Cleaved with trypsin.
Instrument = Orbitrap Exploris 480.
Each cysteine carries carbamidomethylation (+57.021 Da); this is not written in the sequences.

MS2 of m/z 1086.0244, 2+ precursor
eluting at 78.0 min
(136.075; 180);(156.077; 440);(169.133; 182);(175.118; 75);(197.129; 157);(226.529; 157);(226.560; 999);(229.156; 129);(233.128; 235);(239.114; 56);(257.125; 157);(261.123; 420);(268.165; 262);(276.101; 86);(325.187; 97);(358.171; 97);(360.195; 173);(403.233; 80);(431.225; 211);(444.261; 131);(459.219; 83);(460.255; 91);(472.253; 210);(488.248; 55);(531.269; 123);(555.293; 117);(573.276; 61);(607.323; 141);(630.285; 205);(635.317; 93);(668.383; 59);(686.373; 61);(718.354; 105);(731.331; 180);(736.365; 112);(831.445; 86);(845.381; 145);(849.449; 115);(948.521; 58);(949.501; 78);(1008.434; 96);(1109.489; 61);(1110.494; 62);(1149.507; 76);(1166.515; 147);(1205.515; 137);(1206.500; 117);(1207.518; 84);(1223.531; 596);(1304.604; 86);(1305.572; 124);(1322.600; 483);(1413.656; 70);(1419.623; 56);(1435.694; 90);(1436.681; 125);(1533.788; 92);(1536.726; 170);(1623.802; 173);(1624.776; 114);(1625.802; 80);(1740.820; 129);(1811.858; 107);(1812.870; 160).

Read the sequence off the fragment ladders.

Charge 2+ and m/z 1086.0244 put the neutral mass of the precursor at 2170.034 Da.

y-ion ladder, read starting at the C-terminus, from H2O plus a proton (19.018):
y1 156.077: +137.059 = H
y2 257.125: +101.048 = T
y3 358.171: +101.046 = T
y4 459.219: +101.048 = T
y6 630.285: +171.066 = a gap that fits G + N (order open)
y7 731.331: +101.046 = T
y8 845.381: +114.050 = N
y9 1008.434: +163.053 = Y
y10 1109.489: +101.055 = T
y11 1166.515: +57.026 = G
y12 1223.531: +57.016 = G
y13 1322.600: +99.069 = V
y14 1435.694: +113.094 = L/I
y15 1536.726: +101.032 = T
y17 1740.820: +204.094 = a gap that fits F + G (order open)
y18 1811.858: +71.038 = A
From: last y ion; to: whole peptide (MH+); difference: 359.18 = an open gap

b series from the N-terminal end, starting value H+ (1.007):
b2 261.123: +260.116 = a gap that fits L/I + M(+15.99), or P + Y (order open)
b3 360.195: +99.072 = V
b4 431.225: +71.030 = A
b5 488.248: +57.023 = G
b6 635.317: +147.069 = F
b7 736.365: +101.048 = T
b8 849.449: +113.084 = L/I
b9 948.521: +99.072 = V

Reading, N- to C-terminus: {260.116}VAGFTLVGGTYNT{171.066}TTTH (unresolved stretches are given as masses). L is written for L/I.

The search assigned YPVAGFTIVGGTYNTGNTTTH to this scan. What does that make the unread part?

The gap of 260.116 is YP, calculated 260.116.
The gap of 171.066 is GN, calculated 171.064.
Whole peptide: calculated 2170.033 Da, measured 2170.034.

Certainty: almost certain
Ions assigned: 136.08 = Y immonium, 156.08 = y1, 169.13 = int(PV-CO), 197.13 = int(PV), 233.13 = a2, 239.11 = y2-H2O, 257.13 = y2, 261.12 = b2, 268.17 = int(PVA), 325.19 = int(PVAG), 358.17 = y3, 360.20 = b3, 403.23 = a4, 431.23 = b4, 459.22 = y4, 460.26 = a5, 472.25 = int(PVAGF), 488.25 = b5, 607.32 = a6, 630.29 = y6, 635.32 = b6, 718.35 = y14^2+, 731.33 = y7, 736.37 = b7, 831.45 = b8-H2O, 845.38 = y8, 849.45 = b8, 948.52 = b9, 1008.43 = y9, 1109.49 = y10, 1110.49 = y10 isotope, 1166.52 = y11, 1205.52 = y12-H2O, 1206.50 = y12-NH3, 1223.53 = y12, 1304.60 = y13-H2O, 1305.57 = y13-NH3, 1322.60 = y13, 1435.69 = y14, 1536.73 = y15, 1740.82 = y17, 1811.86 = y18, 1812.87 = y18 isotope